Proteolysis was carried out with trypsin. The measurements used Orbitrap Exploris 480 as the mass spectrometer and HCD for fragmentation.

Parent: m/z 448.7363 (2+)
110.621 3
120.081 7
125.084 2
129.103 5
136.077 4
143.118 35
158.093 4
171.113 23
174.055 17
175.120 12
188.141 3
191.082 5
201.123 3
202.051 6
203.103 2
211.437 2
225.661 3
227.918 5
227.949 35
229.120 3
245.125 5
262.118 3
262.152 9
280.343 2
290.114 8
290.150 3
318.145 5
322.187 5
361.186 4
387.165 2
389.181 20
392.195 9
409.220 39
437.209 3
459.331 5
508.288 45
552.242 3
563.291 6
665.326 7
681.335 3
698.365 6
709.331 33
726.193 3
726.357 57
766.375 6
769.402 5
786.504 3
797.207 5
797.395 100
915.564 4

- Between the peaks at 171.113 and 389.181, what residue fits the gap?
  The match is tryptophan (W) with dioxidation: gap 218.068, residue mass 218.069.

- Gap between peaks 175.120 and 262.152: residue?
  The residue matching the gap of 87.032 is serine (S), residue mass 87.032.

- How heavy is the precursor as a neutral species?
  A neutral mass of 895.458 Da follows from (m/z − 1.00728) × 2.

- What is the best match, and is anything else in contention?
  #1 VAW[+31.9898]VFSR (confidence 0.90)

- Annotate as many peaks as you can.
  immonium F at 120.081, a2 at 143.118, y1-NH3 at 158.093, b2 at 171.113, y1 at 175.120, y2-NH3 at 245.125, int. AW[+31.9898]-CO at 262.118, y2 at 262.152, int. AW[+31.9898] at 290.114, int. W[+31.9898]V-CO at 290.150, int. W[+31.9898]V at 318.145, a3 at 361.186, b3 at 389.181, y3-NH3 at 392.195, y3 at 409.220, y4 at 508.288, int. W[+31.9898]VFS at 552.242, y5-NH3 at 709.331, y5 at 726.357, y6 at 797.395

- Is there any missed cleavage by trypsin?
  Zero.

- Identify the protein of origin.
  Lactoylglutathione lyase (Glo1, G5B9F4, Heterocephalus glaber), residues 89 to 95.

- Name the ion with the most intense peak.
  m/z 797.395: y6, the last 6 residues (AWVFSR), charge 1+.